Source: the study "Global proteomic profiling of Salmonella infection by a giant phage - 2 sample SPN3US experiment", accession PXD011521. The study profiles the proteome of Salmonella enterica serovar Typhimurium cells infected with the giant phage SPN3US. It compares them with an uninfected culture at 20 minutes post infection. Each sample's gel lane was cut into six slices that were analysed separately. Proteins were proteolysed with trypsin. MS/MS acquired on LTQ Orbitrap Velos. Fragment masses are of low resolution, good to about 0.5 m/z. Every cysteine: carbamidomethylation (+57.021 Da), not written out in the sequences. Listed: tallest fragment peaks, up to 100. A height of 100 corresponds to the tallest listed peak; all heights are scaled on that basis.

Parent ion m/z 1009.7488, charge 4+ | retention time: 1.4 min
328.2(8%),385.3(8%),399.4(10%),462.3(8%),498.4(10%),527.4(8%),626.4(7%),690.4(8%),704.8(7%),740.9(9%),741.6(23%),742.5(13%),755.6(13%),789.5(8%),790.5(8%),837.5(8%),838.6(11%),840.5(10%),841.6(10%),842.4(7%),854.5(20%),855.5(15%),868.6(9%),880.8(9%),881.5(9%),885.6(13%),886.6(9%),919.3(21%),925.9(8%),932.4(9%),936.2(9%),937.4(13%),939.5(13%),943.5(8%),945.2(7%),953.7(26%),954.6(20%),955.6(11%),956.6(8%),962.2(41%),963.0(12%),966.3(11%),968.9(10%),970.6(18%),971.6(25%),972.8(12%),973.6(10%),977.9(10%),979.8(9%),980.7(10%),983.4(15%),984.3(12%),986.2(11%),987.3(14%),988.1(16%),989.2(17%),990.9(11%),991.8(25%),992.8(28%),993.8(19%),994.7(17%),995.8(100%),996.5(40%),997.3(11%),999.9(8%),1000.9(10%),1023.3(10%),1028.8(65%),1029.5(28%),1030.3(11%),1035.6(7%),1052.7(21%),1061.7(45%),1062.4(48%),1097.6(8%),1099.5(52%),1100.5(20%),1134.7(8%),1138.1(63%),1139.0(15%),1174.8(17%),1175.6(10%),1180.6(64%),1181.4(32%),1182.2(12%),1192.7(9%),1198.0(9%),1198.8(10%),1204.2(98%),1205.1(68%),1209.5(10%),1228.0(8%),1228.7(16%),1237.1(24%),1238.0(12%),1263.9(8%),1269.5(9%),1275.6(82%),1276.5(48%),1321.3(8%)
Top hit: LVDVAQDLVVTEDDCGTHEGILM[Oxidation]TPVIEGGDVKEPLR (prob. 0.99)
Elemental formula: C172H283N45O62S2
Calculated mass: 4034.9817 Da
Explained intensity: 40%
Bonds covered: 13 of 36
Neutral mass: 4034.966 Da
Residues the ladder does not order: L1-V2, D7-L8, E12-T24, P25-E28, G29-D31, V32-E34, P35-R37
Fragment ions:
- y27 3+, 995.8
- y33 3+, 1204.2
- y35 3+, 1275.6
- y28 3+, 1028.8
- y32 3+, 1180.6
- y10 or y30 3+, 1099.5
- y29 3+, 1061.7
- y26 3+, 962.2
- b9, 953.7
- y6, 741.6
- b10, 1052.7
- b8, 854.5
- b9 isotope, 954.6
- y9, 970.6
- y6 isotope, 742.5
- y7-H2O, 838.6
- a4, 399.4
- b5, 498.4
- b3, 328.2
- b8-NH3, 837.5
- y3, 385.3
- y13 2+, 704.8
- b6, 626.4